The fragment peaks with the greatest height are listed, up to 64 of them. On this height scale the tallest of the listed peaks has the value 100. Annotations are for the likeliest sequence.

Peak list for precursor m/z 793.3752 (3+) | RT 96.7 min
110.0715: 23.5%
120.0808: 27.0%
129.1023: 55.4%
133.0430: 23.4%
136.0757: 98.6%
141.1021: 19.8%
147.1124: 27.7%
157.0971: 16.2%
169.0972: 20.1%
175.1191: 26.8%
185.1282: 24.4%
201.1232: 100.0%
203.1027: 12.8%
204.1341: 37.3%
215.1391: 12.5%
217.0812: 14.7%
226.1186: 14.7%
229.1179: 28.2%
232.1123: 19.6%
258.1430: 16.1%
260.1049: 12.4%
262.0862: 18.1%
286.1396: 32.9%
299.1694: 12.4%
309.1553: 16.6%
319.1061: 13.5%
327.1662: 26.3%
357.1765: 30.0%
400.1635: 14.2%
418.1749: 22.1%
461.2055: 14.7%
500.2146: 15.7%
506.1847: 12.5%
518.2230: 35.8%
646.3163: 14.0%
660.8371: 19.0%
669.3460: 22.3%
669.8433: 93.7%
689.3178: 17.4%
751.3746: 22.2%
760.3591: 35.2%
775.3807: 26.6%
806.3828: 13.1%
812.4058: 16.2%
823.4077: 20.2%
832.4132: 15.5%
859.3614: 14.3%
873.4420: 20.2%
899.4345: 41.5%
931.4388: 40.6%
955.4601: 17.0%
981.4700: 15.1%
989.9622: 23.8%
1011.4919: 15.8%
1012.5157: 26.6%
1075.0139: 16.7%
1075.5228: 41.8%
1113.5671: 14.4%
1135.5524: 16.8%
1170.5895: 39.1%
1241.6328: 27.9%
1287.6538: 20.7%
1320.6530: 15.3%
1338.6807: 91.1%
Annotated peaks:
mz,ion
147.11,y1
204.13,y2
812.41,y6
899.43,y7
1012.52,y8
1113.57,y9
1170.59,y10
1241.63,y11
1338.68,y12
669.84,y12++
751.37,y13++
823.41,y15++
931.44,y17++
157.10,b2
258.14,b3
418.17,b4
660.84,y12-H2O++
400.16,b4-H2O
859.36,b9-H2O
129.10,a2
141.10,int. PA-CO
169.10,int. PA
201.12,int. LS
215.14,int. TL
217.08,int. SE
226.12,int. PAG
229.12,int. LD
232.11,int. C[Carbamidomethyl]V-CO
260.10,int. C[Carbamidomethyl]V
262.09,int. TC[Carbamidomethyl]
286.14,int. LDG
319.11,int. GTC[Carbamidomethyl]
327.17,int. PAGT
110.07,imm H
133.04,imm C(cam)
136.08,imm Y
Interpretation: VGTC[Carbamidomethyl]VSEGSYPAGTLSWH[Carbamidomethyl]LDGK
Match confidence: 60%
Lower-ranked matches: VGTC[Carbamidomethyl]VSEGSYPAGTLSWHLD[Carbamidomethyl]GK (15%)
The site of the modification is ambiguous.
Observed mass: 2377.104 Da

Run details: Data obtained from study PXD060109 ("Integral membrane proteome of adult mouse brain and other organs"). The sample was obtained from Mus musculus. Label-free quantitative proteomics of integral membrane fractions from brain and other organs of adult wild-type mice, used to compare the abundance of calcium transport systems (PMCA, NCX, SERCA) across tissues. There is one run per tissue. Recorded for this sample: genotype: wild type; material: lung; extract: integral membrane fraction (carbonate-extracted); time: adult. The protein sample was treated with trypsin for digestion.